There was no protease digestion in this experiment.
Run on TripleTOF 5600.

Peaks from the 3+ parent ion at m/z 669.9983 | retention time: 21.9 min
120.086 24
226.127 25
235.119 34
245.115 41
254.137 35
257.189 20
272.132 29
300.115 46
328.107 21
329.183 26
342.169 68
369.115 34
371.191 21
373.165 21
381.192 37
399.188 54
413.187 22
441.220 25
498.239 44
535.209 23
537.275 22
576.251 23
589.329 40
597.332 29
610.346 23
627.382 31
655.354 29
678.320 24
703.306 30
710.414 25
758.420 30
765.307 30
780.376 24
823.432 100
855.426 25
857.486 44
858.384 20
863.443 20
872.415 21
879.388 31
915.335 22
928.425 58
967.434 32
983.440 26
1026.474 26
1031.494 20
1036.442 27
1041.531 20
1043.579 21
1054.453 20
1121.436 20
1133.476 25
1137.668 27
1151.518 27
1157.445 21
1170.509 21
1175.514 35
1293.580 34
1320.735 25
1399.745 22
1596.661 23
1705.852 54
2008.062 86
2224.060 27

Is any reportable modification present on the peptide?
No modification to report.

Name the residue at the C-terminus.
It is glutamate (E).

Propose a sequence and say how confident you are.
VPSDVVIFPSSDSQAHPPE
Est. probability: 0.99

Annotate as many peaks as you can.
- 245.115: y2
- 342.169: y3
- 371.191: a4
- 381.192: b4-H2O
- 399.188: b4
- 498.239: b5
- 576.251: y11++
- 597.332: b6
- 678.320: y6
- 710.414: b7
- 857.486: b8
- 967.434: y9
- 1036.442: y10-H2O
- 1041.531: b10
- 1054.453: y10
- 1133.476: y11-H2O
- 1151.518: y11

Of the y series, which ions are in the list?
y2, y3, y6, y9, y10 and y11.